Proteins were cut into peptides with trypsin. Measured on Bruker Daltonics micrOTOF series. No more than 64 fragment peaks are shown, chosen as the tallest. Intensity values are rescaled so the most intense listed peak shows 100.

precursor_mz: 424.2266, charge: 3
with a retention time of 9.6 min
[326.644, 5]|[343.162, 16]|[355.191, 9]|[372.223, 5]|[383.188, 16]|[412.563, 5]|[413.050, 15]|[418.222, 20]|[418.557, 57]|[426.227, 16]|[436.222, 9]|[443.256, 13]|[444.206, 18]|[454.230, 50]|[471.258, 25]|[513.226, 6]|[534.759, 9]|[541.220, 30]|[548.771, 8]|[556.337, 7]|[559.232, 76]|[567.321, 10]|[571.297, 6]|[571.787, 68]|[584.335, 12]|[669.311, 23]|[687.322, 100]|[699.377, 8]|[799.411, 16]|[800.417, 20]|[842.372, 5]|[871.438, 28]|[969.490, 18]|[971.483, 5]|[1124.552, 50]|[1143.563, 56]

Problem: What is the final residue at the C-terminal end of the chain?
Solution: Lysine, symbol K.

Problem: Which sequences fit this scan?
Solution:
1. KGDVAIKDC(cam)HK	0.99

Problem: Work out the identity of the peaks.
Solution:
343.162	internal GDVA
383.188	b4-NH3
418.222	precursor-H2O^3+
418.557	precursor-NH3^3+
436.222	y7^2+
444.206	y3
454.230	b5-NH3
471.258	b5
534.759	y9-NH3^2+
541.220	y4-H2O
559.232	y4
567.321	b6-NH3
571.787	y10^2+
584.335	b6
669.311	y5-H2O
687.322	y5
800.417	y6
871.438	y7
969.490	b9-H2O
1124.552	b10